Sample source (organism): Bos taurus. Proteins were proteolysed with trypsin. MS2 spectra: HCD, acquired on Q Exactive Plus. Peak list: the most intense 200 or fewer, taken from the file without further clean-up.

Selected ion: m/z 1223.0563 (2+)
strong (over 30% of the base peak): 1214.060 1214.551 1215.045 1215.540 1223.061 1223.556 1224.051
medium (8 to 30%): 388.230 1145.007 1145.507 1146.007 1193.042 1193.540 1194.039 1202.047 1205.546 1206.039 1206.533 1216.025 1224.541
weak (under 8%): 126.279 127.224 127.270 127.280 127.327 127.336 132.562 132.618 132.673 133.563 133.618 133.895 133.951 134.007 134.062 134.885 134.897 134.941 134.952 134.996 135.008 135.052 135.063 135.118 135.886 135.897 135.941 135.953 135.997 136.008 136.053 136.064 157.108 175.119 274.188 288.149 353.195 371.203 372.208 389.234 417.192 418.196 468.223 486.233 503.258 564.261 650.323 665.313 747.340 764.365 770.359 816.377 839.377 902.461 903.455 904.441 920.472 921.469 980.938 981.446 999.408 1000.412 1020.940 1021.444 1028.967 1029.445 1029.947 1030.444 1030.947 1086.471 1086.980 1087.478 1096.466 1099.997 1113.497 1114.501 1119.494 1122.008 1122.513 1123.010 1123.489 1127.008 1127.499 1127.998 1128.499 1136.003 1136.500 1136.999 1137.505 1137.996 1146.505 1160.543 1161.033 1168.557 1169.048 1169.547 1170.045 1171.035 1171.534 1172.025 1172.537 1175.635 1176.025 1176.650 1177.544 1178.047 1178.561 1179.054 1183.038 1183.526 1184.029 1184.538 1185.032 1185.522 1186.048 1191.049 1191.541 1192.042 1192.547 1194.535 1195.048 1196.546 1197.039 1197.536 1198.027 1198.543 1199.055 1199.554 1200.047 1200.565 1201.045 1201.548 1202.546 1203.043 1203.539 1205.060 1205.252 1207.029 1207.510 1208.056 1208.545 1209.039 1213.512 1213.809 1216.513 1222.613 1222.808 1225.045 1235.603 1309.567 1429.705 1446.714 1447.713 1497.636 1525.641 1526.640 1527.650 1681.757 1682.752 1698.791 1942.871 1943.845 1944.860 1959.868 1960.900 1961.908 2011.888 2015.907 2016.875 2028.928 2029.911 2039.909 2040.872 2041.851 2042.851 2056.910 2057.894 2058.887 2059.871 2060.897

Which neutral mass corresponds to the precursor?
2444.098 Da, which is the difference m/z − 1.00728 multiplied by 2.

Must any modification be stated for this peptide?
Yes: carbamidomethylation on C8.

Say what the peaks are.
175.119: y1 +R
274.188: y2 +V
388.230: y3 +N
503.258: y4 +D
650.323: y5 +F
764.365: y6 +N
920.472: y7 +R
1235.603: y10 +VSE
1446.714: y12 +PN
2028.928: y17
1145.007: y19++ +ME
288.149: b2 +RM
417.192: b3 +E
564.261: b4 +F
665.313: b5 +T
839.377: b7 +SS
999.408: b8 +C[+57.0215]
1309.567: b11 +PNV
1525.641: b13 +SE
1681.757: b14 +R
1942.871: b16 +NF
2057.894: b17 +D
1029.445: b17++
1086.471: b18++ +N
1136.003: b19++ +V
157.108: y1-H2O
371.203: y3-NH3
486.233: y4-NH3
747.340: y6-NH3
902.461: y7-H2O
2011.888: y17-NH3
2040.872: b17-NH3
1020.940: b17-NH3++
1214.060: parent-H2O++
1214.551: parent-NH3++
1223.061: parent++
372.208: y3-NH3 isotope
389.234: y3 isotope
418.196: b3 isotope
921.469: y7 isotope
1000.412: b8 isotope
1021.444: b17-NH3++ isotope
1029.947: b17++ isotope
1030.444: b17++ 2nd isotope
1030.947: b17++ 3rd isotope
1086.980: b18++ isotope
1087.478: b18++ 2nd isotope
1136.500: b19++ isotope
1136.999: b19++ 2nd isotope
1137.505: b19++ 3rd isotope
1145.507: y19++ isotope
1146.007: y19++ 2nd isotope
1146.505: y19++ 3rd isotope
1215.045: parent-NH3++ isotope
1215.540: parent-NH3++ 2nd isotope
1223.556: parent++ isotope
1224.051: parent++ 2nd isotope
1447.713: y12 isotope
1526.640: b13 isotope
1527.650: b13 2nd isotope
1682.752: b14 isotope
2058.887: b17 isotope

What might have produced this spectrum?
1. RMEFTSSC[+57.0215]PNVSERNFDNVR [99%]